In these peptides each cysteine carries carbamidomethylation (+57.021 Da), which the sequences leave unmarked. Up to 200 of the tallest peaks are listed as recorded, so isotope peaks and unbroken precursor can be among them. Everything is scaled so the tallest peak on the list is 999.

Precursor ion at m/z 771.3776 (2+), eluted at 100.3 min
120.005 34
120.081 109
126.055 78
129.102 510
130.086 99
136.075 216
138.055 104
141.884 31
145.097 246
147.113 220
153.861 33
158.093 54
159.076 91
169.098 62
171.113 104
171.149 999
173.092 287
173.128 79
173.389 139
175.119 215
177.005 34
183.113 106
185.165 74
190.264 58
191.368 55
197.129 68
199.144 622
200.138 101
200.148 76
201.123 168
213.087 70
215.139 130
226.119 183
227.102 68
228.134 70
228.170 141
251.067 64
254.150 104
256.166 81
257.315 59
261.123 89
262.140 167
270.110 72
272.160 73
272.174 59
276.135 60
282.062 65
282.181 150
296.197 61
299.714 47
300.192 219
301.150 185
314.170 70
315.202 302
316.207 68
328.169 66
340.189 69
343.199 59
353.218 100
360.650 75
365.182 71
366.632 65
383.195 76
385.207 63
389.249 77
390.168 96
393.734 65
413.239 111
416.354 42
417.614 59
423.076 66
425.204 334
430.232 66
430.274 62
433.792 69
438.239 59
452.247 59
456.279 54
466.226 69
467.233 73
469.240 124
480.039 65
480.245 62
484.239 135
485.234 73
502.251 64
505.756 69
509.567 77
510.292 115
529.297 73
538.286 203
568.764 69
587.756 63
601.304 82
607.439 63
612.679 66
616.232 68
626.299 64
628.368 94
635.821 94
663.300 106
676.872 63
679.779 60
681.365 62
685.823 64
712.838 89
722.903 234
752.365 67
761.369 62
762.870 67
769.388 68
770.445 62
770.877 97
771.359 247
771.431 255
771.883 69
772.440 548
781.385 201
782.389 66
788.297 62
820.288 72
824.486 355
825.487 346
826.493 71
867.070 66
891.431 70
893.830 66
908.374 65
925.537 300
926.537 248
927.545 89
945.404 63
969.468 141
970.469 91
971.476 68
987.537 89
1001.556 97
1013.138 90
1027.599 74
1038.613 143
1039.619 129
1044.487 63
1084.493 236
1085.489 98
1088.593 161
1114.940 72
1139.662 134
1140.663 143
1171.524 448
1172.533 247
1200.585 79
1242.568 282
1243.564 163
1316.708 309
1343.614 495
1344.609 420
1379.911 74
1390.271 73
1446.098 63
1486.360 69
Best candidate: VVTASDSTGWIYDK
Certainty: secure
Modifications: none
Calculated monoisotopic mass: 1540.7409 Da
Error: -0.2 ppm
Bonds covered: 10 of 13
Neutral mass: 1540.741 Da
Stretches of unproven order: S7-T8, G9-W10
Annotated peaks:
171.15	a_2
199.14	b_2
129.10	y_1-H2O
1343.61	y_12
1171.52	y_10
1344.61	y_12 isotope
425.20	y_3
1242.57	y_11
1172.53	y_10 isotope
1084.49	y_9
147.11	y_1
300.19	b_3
136.08	immonium Y
538.29	y_4
781.39	y_6
262.14	y_2
1243.56	y_11 isotope
282.18	b_3-H2O
969.47	y_8
663.30	y_12-H2O++
254.15	internal VTA-H2O
353.22	b_4-H2O
130.09	y_1-NH3
1085.49	y_9 isotope
970.47	y_8 isotope
712.84	y_13-H2O++
200.15	b_2 isotope
272.16	internal VTA
485.23	y_8++
971.48	y_8 2nd isotope
762.87	parent-NH3++
782.39	y_6 isotope
761.37	b_8

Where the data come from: Recorded for this sample: organism: human gut microbiota; material: fecal microbes (stool). The sample was digested using trypsin. Precursors were fragmented using HCD; instrument: Orbitrap Fusion.